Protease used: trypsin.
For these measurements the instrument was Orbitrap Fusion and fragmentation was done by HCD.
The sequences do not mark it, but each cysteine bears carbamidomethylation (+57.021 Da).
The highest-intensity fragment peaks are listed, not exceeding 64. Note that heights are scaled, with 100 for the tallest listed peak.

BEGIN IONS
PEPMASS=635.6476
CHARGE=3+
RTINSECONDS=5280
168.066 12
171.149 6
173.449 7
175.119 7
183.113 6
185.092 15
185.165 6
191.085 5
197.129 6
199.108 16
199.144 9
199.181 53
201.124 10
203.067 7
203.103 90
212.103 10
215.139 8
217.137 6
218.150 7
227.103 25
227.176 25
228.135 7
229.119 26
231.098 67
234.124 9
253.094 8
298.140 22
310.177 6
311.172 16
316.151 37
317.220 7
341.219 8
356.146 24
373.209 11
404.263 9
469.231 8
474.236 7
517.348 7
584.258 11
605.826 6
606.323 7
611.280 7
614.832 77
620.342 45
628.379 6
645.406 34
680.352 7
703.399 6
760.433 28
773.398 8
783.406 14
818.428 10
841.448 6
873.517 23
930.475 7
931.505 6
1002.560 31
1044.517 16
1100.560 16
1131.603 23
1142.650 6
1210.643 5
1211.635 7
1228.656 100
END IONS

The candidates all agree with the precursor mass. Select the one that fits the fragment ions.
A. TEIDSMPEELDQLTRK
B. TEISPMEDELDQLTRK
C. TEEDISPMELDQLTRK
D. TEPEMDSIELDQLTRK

Result: A, TEIDSMPEELDQLTRK. The b and y ion matches total 11 for A, 7 for B, 8 for C and 7 for D.

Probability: 0.99
Fragment assignments: [(197.129, "int. LT-H2O"), (199.108, "int. PE-CO"), (201.124, "int. ID-CO"), (203.067, "int. DS"), (203.103, "a2"), (215.139, "int. LT"), (227.103, "int. PE"), (229.119, "int. ID"), (231.098, "b2"), (298.140, "int. IDS-H2O"), (316.151, "int. IDS"), (356.146, "int. PEE"), (404.263, "y3"), (469.231, "int. PEEL"), (517.348, "y4"), (584.258, "int. PEELD"), (605.826, "y10-H2O^2+"), (606.323, "y10-NH3^2+"), (614.832, "y10^2+"), (628.379, "y5-NH3"), (645.406, "y5"), (680.352, "y11^2+"), (760.433, "y6"), (873.517, "y7"), (1002.560, "y8"), (1131.603, "y9"), (1210.643, "y10-H2O"), (1211.635, "y10-NH3"), (1228.656, "y10")]